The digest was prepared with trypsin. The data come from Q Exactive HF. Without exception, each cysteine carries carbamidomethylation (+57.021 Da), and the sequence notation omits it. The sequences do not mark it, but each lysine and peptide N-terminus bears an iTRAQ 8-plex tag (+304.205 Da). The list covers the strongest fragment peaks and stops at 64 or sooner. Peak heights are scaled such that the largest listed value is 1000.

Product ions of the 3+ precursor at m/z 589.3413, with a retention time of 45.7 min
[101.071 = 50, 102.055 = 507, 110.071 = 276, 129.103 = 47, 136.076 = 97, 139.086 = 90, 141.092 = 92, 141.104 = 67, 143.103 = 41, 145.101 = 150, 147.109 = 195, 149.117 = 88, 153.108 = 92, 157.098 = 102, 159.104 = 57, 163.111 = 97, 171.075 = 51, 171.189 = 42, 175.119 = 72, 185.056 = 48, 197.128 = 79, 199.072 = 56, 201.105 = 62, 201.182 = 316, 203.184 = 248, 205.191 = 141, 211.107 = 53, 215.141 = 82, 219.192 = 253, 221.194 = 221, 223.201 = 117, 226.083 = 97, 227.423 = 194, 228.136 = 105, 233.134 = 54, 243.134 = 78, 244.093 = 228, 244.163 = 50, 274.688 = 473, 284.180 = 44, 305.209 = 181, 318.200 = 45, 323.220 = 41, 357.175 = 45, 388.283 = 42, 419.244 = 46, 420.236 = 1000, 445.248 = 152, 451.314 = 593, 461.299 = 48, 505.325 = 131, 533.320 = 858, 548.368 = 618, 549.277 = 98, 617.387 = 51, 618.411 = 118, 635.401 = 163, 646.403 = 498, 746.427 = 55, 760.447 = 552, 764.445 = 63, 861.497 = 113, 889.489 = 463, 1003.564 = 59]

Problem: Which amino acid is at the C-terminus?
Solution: Lysine (K)

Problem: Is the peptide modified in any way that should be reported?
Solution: No reportable modification.

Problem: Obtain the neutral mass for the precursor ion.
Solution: Mass (neutral) 1765.002 Da, computed as (m/z − 1.00728) × 3.

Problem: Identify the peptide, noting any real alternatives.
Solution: DLLNELESPK
Conf.: firm
Other contenders: nothing close

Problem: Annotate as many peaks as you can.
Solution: {"E immonium": 102.055, "int(NE-18)": 226.083, "int(EL)": 243.134, "int(NE)": 244.093, "y2^2+": 274.688, "tag ion": 305.209, "y3^2+": 318.200, "int(LNE)": 357.175, "b1": 420.236, "y1": 451.314, "a2": 505.325, "b2": 533.320, "y2": 548.368, "y3-18": 617.387, "a3": 618.411, "y3": 635.401, "b3": 646.403, "y4-18": 746.427, "b4": 760.447, "y4": 764.445, "a5": 861.497, "b5": 889.489}

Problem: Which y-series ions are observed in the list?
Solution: y1, y2, y3 and y4.

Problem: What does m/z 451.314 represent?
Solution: The peak at m/z 451.314 comes from y1, that is, the last residue (K), charge 1+.